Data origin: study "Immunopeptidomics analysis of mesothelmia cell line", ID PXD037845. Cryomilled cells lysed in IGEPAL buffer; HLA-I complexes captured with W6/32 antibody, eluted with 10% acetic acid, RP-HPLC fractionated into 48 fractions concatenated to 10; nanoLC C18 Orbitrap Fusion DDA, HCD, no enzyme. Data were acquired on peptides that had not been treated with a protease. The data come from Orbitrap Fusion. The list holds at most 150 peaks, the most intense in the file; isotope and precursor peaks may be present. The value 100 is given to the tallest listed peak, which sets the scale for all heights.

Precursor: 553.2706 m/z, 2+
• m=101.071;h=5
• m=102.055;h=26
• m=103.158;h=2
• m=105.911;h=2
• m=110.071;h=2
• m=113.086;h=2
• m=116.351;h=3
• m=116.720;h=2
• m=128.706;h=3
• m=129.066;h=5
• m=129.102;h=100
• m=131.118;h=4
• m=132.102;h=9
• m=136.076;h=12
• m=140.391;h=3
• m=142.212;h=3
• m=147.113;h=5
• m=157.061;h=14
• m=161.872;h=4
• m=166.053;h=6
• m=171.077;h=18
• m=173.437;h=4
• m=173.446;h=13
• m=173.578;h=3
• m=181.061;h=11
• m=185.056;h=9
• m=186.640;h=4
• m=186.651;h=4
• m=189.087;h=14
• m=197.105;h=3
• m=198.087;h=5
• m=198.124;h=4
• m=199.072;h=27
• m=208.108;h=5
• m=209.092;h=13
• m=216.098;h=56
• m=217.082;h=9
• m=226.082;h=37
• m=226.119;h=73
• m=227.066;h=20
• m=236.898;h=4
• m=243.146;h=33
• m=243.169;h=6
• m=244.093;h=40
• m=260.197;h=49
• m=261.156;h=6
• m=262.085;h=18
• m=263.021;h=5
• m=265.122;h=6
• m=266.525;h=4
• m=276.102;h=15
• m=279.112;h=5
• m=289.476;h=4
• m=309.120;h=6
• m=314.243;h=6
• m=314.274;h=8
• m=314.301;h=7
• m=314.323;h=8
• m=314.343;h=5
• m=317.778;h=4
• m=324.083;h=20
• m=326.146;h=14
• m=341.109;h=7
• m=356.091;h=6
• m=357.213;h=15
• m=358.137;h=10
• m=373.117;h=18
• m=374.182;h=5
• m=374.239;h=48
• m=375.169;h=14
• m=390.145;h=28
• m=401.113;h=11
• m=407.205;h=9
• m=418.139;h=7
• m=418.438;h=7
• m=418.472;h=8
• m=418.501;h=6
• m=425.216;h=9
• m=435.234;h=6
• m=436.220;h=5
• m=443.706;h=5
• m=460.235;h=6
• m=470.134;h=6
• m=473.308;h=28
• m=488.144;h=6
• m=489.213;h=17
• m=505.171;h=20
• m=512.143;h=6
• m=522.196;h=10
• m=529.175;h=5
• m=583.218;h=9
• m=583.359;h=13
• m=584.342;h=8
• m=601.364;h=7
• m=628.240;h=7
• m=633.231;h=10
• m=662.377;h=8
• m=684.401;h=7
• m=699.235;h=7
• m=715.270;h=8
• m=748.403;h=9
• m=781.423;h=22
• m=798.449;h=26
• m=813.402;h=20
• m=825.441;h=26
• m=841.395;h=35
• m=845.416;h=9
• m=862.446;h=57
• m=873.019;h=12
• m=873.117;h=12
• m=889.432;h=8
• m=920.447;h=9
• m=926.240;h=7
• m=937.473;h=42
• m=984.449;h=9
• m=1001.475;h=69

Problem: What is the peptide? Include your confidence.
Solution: NENM(ox)QVNKI
How sure: confident

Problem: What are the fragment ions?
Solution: 862.446 = y7, 216.098 = a2, 260.197 = y2, 374.239 = y3, 244.093 = b2, 226.082 = b2-H2O, 473.308 = y4, 390.145 = int NM(ox)Q, 102.055 = Imm-E, 798.449 = y7-CH4SO, 505.171 = b4, 227.066 = b2-NH3, 489.213 = int NM(ox)QV, 357.213 = y3-NH3, 375.169 = int M(ox)QV, 358.137 = b3, 633.231 = b5, 845.416 = y7-NH3, 748.403 = y6, 132.102 = y1, 715.270 = b6-NH3, 584.342 = y5-NH3, 684.401 = y6-CH4SO, 601.364 = y5, 341.109 = b3-NH3, 488.144 = b4-NH3, 243.169 = y2-NH3, 101.071 = Imm-Q

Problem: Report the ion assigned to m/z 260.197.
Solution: The ion observed at m/z 260.197 is y2. It represents the last 2 residues (KI), charge 1+.

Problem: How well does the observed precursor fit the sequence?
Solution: The theoretical value, m/z 553.2690, yields a relative error of +3.0 ppm.

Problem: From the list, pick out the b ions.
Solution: b2, b3, b4 and b5.

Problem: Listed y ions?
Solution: y1, y2, y3, y4, y5, y6 and y7.